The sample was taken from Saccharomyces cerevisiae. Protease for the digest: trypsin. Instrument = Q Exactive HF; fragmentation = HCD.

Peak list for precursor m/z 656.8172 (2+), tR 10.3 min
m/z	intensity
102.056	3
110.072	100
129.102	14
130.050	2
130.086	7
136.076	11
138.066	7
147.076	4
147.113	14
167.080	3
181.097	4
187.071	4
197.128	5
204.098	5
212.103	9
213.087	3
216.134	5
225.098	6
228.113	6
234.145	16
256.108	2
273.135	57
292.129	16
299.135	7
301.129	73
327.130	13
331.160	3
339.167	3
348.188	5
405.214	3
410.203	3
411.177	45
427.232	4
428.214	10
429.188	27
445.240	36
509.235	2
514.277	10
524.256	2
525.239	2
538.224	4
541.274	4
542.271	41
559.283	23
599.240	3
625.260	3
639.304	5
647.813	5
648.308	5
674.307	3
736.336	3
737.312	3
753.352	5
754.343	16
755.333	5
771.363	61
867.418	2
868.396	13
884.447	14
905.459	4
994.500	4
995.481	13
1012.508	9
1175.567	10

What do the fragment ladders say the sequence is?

Since the precursor at m/z 656.8172 has charge 2+, its neutral mass is 1311.620 Da.

y ions in order from the C-terminus, measured from water plus a proton (19.018):
y1 147.113: +128.095 = K
y2 234.145: +87.032 = S
y3 348.188: +114.043 = N
y4 445.240: +97.052 = P
y5 559.283: +114.043 = N
y6 674.307: +115.024 = D
y7 771.363: +97.056 = P
y8 884.447: +113.084 = L/I
y9 1012.508: +128.061 = Q
y10 1175.567: +163.059 = Y
Spacing between the final y ion and MH+: 137.06 = H

With a proton (1.007) as the starting point, the b ladder from the N-terminus reads:
b2 301.129: +300.122 = perhaps H + Y, or N + W (order unknown)
b3 429.188: +128.059 = Q
b4 542.271: +113.083 = L/I
b? 868.396: +326.125 = a mass that would fit Y + Y

The peptide that matches is HYQIPDNPNSK, with a calculated mass of 1311.621 Da. Telling L from I takes more than these masses.

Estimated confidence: high, 99%
Annotated peaks: 110.072 -> imm. H, 301.129 -> b2, 771.363 -> y7, 273.135 -> a2, 411.177 -> b3-18, 542.271 -> b4, 445.240 -> y4, 429.188 -> b3, 559.283 -> y5, 234.145 -> y2, 292.129 -> int. YQ, 129.102 -> y1-18, 884.447 -> y8, 147.113 -> y1, 327.130 -> int. PDN, 995.481 -> y9-17, 868.396 -> b7, 136.076 -> imm. Y, 514.277 -> a4, 428.214 -> y4-17, 1175.567 -> y10, 212.103 -> int. NP, 1012.508 -> y9, 130.086 -> y1-17, 299.135 -> int. PNS, 648.308 -> p-17(2+), 753.352 -> y7-18, 647.813 -> p-18(2+), 216.134 -> y2-18, 348.188 -> y3, 427.232 -> y4-18, 994.500 -> y9-18, 538.224 -> int. PDNPN, 541.274 -> y5-18, 625.260 -> int. PDNPNS, 674.307 -> y6, 331.160 -> y3-17, 405.214 -> int. YQI, 736.336 -> b6-18, 213.087 -> int. PD, 524.256 -> b4-18, 867.418 -> y8-17